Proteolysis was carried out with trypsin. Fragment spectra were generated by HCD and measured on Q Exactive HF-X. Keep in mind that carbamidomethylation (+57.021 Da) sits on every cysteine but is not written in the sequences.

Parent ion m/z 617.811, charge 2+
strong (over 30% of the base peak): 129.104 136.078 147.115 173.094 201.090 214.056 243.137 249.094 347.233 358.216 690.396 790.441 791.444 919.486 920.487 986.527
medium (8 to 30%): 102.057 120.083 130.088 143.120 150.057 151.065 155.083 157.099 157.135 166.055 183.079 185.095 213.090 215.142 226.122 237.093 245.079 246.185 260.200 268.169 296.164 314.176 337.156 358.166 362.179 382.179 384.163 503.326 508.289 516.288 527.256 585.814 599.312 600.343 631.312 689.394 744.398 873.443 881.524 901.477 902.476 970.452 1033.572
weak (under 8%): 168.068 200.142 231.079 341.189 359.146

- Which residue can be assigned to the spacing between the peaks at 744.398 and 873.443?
  Taking the difference yields 129.045, in agreement with glutamate (E), residue mass 129.043.

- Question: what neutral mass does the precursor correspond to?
  Using (m/z − 1.00728) × 2, the mass is 1233.607 Da.

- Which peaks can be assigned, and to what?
  102.057 (imm. E), 129.104 (y1-H2O), 130.088 (y1-NH3), 147.115 (y1), 185.095 (b2-CH4SO), 249.094 (b2), 341.189 (y3-NH3), 358.166 (int. ELD), 358.216 (y3), 362.179 (b3), 516.288 (y5), 585.814 (precursor-CH4SO 2+), 631.312 (y6), 744.398 (y7), 873.443 (y8), 986.527 (y9)

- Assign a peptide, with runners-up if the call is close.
  TM[+15.9949]IELDGTPNK (prob. 99%)
Likely co-fragmented peptide: EAIETADGVTVK/2 at m/z 616.83, with 201.090 (b2), 246.185 (y2), 314.176 (b3), 347.233 (y3), 503.326 (y5), 689.394 (y7), 790.441 (y8), 919.486 (y9)